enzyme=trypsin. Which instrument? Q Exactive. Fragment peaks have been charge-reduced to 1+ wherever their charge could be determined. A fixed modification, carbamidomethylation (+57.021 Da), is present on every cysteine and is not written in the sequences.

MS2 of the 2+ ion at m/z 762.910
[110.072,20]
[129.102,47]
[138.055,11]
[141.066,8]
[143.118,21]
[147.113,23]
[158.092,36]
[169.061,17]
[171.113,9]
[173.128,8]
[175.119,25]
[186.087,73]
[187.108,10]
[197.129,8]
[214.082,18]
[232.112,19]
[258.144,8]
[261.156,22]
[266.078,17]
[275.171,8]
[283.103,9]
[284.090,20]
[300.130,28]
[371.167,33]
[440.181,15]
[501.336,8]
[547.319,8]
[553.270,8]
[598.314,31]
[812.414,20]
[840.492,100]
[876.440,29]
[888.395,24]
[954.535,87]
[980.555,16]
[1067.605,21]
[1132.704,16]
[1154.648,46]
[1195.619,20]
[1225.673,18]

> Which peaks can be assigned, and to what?
y1-H2O = 129.102, y1 = 147.113, a2 = 158.092, b2-NH3 = 169.061, b2 = 186.087, y2-NH3 = 258.144, y2 = 275.171, b3-NH3 = 283.103, b3 = 300.130, b4 = 371.167, y4 = 501.336, b6-H2O = 553.270, y7 = 840.492, y8 = 954.535, y10 = 1154.648

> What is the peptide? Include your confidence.
NANASINPNQLLQK
How sure: very high, 99%